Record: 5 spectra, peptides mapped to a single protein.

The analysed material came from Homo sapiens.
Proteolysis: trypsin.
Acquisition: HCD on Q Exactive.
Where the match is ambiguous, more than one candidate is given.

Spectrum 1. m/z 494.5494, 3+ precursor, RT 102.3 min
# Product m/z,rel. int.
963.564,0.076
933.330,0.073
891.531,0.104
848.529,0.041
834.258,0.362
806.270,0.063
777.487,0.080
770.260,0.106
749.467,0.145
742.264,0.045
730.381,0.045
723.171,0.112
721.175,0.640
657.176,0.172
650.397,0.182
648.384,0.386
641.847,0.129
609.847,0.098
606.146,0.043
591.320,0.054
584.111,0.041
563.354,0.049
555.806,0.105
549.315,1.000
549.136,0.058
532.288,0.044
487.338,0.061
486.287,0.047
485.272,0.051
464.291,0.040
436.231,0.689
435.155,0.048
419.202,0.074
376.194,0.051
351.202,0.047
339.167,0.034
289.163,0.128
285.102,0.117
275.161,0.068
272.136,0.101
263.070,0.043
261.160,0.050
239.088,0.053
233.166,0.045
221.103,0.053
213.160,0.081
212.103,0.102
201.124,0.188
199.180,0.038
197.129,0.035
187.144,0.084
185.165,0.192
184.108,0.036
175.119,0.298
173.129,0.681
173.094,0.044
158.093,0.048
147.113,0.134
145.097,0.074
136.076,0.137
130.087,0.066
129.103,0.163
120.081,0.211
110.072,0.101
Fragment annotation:
y1 +R 175.119
y2 +N 289.163
y3 +F 436.231
y4 +I 549.315
y4++ 275.161
y5 +V 648.384
b2 +HM[Oxidation] 285.102
b5 +C[Methylthio]DG 606.146
b6 +D 721.175
b7 +I 834.258
b8 +V 933.330
y1-NH3 158.093
y2-NH3 272.136
y3-NH3 419.202
y4-NH3 532.288
b2-CH4SO 221.103
b6-CH4SO 657.176
b7-CH4SO 770.260
int. IV-CO 185.165
int. IV 213.160
int. IF-CO 233.166
int. IF 261.160
Imm-H 110.072
Imm-F 120.081
Assignment: HM[Oxidation]C[Methylthio]DGDIVIFNR (confidence 99%)
Probably co-isolated: TVTAM[Oxidation]DVVYALKR, 3+, precursor 494.94. Ions: b2 201.124, y4 487.338, y5 650.397, y6 749.467, y8 963.564

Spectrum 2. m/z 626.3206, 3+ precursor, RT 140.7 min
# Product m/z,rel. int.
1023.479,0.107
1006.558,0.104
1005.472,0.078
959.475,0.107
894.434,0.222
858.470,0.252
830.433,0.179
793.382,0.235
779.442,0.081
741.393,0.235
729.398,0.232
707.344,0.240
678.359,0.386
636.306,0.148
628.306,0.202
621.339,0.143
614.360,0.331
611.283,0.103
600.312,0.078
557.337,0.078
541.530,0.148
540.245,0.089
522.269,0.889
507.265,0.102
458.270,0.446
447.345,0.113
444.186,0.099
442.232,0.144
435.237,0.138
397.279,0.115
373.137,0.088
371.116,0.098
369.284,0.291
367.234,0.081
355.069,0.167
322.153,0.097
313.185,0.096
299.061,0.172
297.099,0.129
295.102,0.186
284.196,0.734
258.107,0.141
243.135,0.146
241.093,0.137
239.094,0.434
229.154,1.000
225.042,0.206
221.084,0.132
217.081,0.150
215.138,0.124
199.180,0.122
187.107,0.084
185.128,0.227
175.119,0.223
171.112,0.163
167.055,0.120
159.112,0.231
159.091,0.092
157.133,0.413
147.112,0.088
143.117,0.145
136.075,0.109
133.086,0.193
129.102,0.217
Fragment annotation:
y1 +R 175.119
y2 +M[Oxidation] 322.153
y3 +L 435.237
y4 +S 522.269
y5 +V 621.339
y6 +G 678.359
y7 +D 793.382
y8 +T 894.434
y9 +E 1023.479
b2 +AL 185.128
b3 +Q 313.185
b4 +E 442.232
b5 +W 628.306
b6 +I 741.393
y4-CH4SO 458.270
y5-CH4SO 557.337
y6-CH4SO 614.360
y8-CH4SO 830.433
y9-CH4SO 959.475
y9-H2O 1005.472
b5-NH3 611.283
a2 157.133
a5 600.312
int. QEW 444.186
Imm-W 159.091
Assignment: ALQEWILETDGVSLM[Oxidation]R (confidence 99%)

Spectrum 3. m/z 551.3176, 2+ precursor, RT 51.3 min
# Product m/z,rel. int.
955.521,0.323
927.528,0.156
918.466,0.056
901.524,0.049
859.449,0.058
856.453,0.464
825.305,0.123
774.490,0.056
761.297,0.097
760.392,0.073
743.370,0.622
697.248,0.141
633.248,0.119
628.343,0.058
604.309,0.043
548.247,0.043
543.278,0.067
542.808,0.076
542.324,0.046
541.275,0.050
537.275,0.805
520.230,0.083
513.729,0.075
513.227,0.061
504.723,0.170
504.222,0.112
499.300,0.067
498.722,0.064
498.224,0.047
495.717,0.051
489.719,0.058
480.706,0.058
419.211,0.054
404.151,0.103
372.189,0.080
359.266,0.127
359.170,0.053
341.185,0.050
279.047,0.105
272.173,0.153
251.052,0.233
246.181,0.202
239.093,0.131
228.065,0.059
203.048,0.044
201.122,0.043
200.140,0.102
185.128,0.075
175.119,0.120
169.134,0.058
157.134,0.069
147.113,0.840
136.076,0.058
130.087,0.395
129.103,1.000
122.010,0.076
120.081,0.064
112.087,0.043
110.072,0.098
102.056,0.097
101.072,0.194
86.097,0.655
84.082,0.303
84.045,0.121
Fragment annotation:
y1 +K 147.113
y2 +V 246.181
y3 +L 359.266
b4 499.300
b5 +E 628.343
b6 +D 743.370
b6++ 372.189
b7 +L 856.453
b8 +V 955.521
y1-H2O 129.103
y1-NH3 130.087
a8 927.528
p-NH3++ 542.808
Imm-E-H2O 84.045
Imm-K-NH3 84.082
Imm-L/I 86.097
Imm-Q 101.072
Imm-E 102.056
Imm-R-NH3 112.087
Assignment: RTLQEDLVK (confidence 99%)
Probably co-isolated: C[Methylthio]EQC[Methylthio]EM[Oxidation]PR, 2+, precursor 552.18. Ions: y1 175.119, y2 272.173, b2 279.047, y3 419.211, y4 548.247, y5 697.248, y6 825.305

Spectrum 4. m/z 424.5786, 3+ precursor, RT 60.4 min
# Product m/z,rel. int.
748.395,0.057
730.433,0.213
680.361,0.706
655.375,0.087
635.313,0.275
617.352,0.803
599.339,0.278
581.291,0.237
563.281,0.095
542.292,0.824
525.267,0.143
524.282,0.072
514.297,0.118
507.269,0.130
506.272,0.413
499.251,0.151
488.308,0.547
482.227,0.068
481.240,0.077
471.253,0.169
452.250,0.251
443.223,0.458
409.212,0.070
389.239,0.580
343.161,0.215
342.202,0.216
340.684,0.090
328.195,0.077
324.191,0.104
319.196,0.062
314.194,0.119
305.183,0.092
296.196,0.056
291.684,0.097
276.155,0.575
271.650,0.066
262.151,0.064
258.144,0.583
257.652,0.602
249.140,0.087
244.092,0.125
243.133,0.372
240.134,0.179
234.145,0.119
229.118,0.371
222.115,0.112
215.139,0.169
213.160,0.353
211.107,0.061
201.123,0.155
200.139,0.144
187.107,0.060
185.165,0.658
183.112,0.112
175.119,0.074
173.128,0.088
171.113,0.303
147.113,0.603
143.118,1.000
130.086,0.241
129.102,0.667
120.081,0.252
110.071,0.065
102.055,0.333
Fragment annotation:
y1 +K 147.113
y2 +E 276.155
y3 +I 389.239
y4 +V 488.308
y5 +E 617.352
y6 +I 730.433
b2 +AK 200.139
b3 +Q 328.195
b4 +D 443.223
b4++ 222.115
b5 +V 542.292
b5++ 271.650
b6 +I 655.375
y1-H2O 129.102
y1-NH3 130.086
y2-H2O 258.144
y5-H2O 599.339
b2-NH3 183.112
b5-H2O 524.282
b5-NH3 525.267
a5 514.297
int. VIE-H2O 324.191
int. VIE 342.202
int. QDV 343.161
int. KQDV 471.253
Imm-E 102.055
Assignment: AKQDVIEVIEK (confidence 99%)

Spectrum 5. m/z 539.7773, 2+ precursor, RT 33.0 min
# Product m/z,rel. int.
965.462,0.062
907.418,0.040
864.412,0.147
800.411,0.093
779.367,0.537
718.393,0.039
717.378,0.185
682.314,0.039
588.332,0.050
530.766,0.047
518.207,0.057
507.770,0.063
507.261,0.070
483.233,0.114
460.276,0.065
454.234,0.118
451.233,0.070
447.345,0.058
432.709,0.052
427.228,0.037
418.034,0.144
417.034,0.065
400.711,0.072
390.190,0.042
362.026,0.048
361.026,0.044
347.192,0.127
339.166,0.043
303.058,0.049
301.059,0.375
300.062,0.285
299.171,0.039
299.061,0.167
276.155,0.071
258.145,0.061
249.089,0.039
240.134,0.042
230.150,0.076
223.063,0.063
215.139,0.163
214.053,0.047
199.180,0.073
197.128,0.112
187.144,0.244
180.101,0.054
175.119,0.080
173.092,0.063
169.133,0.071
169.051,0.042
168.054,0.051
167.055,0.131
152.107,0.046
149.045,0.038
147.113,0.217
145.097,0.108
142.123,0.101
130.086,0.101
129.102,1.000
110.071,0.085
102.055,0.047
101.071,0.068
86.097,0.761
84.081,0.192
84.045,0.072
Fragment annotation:
y1 +K 147.113
y2 +E 276.155
y3 +A 347.192
y4 +I 460.276
y5 +Q 588.332
y6 +E 717.378
y7 +M[Oxidation] 864.412
y7++ 432.709
y8 +T 965.462
y8++ 483.233
b2 +LT 215.139
y1-H2O 129.102
y1-NH3 130.086
y2-H2O 258.145
y7-CH4SO 800.411
y7-CH4SO++ 400.711
y8-CH4SO++ 451.233
b2-H2O 197.128
a2 187.144
p-H2O++ 530.766
Imm-E-H2O 84.045
Imm-K-NH3 84.081
Imm-L/I 86.097
Imm-Q 101.071
Imm-E 102.055
Assignment: LTM[Oxidation]EQIAEK (confidence 99%)

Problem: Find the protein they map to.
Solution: DNA-directed RNA polymerase II subunit RPB1 (POLR2A, P24928).